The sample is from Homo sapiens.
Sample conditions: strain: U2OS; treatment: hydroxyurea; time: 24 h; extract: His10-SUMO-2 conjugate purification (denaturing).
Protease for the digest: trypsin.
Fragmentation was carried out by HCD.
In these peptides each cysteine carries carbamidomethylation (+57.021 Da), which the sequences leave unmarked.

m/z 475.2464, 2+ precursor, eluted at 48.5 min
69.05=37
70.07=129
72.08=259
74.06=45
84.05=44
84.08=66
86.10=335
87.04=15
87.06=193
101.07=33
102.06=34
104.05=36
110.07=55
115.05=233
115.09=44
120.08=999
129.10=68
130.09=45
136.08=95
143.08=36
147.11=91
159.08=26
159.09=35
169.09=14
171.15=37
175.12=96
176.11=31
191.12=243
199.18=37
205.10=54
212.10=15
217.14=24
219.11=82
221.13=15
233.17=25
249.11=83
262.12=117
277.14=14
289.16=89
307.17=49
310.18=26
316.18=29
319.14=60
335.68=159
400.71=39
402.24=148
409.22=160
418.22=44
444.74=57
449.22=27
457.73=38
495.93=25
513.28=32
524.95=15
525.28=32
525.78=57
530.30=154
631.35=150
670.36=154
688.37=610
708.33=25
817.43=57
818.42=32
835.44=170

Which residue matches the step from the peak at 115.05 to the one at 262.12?
Spacing 147.07 -> phenylalanine (F), residue mass 147.07.

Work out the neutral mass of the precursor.
Result 948.478 Da; calc: (m/z − 1.00728) × 2.

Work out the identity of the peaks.
y1 +R 175.12, y2 +N 289.16, y3 +I 402.24, y4 +Q 530.30, y5 +T 631.35, y5++ 316.18, y6 +G 688.37, y7 +F 835.44, y7++ 418.22, b1 +[+43.0058]-A 115.05, b2 +F 262.12, b3 +G 319.14, y4-NH3 513.28, y5-H2O++ 307.17, y6-H2O 670.36, y6-H2O++ 335.68, y7-H2O 817.43, y7-NH3 818.42, y7-H2O++ 409.22, a1 87.06, internal GT 159.08, internal FG 205.10, immonium T 74.06, immonium Q-NH3 84.05, immonium L/I 86.10, immonium Q 101.07, immonium F 120.08

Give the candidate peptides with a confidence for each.
  [+43.0058]-AFGTQINR	99%

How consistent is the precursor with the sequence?
The theoretical value, m/z 475.2461, yields a relative error of +0.5 ppm.

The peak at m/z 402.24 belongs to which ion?
m/z 402.24 is identified as y3, representing the last 3 residues (INR), charge 1+.

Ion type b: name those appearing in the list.
b1, b2 and b3.

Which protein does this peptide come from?
PR domain zinc finger protein 2 (PRDM2, Q13029), residues 398 to 405.